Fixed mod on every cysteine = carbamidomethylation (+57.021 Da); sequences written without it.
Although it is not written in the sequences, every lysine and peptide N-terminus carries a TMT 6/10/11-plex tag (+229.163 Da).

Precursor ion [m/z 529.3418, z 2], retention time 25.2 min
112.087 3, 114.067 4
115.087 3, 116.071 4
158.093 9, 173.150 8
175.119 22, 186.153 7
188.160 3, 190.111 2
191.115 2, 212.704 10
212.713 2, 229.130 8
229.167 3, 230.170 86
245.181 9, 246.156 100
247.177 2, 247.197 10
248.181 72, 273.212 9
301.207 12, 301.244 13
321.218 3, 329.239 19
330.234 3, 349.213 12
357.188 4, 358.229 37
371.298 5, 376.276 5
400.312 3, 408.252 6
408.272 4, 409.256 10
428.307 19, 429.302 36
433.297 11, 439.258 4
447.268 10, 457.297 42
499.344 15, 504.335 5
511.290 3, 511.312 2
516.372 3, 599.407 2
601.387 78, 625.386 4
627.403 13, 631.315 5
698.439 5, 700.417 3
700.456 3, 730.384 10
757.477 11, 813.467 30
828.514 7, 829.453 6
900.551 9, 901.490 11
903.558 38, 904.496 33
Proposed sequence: AGVPAGK
Confidence: secure, 99%
PTMs: only the fixed ones | Elemental formula: C42[13C]8H86N10[15N]2O12 | Theoretical neutral mass: 1056.6697 Da | Cleavages seen: 6 of 6 | Species: Synechococcus elongatus | Measured neutral mass: 1056.669 Da | Order not fixed by the main ion series: none
Fragment annotation: [(376.276, "y1"), (433.297, "y2"), (504.335, "y3"), (601.387, "y4"), (700.456, "y5"), (757.477, "y6"), (301.207, "b1"), (358.229, "b2"), (457.297, "b3"), (625.386, "b5"), (273.212, "a1"), (330.234, "a2"), (429.302, "a3"), (230.170, "whole tag")]
Looks chimeric with: VVAQADAR (2+), giving y1 175.119, y2 246.156, b2 428.307, b3 499.344, b4 627.403, y6 631.315, b5 698.439, y7 730.384, b6 813.467

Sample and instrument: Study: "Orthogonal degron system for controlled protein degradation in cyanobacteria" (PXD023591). The sample originates from Synechococcus elongatus PCC 7942 = FACHB-805. Sample conditions: strain: PCC 7942; method: TMT labelling, nanoLC-MS/MS Q Exactive HF-X, HCD DDA; mixed conditions: uninduced, 2 h induced, 4 h induced degron system (3 replicates each). Proteins were proteolysed with trypsin.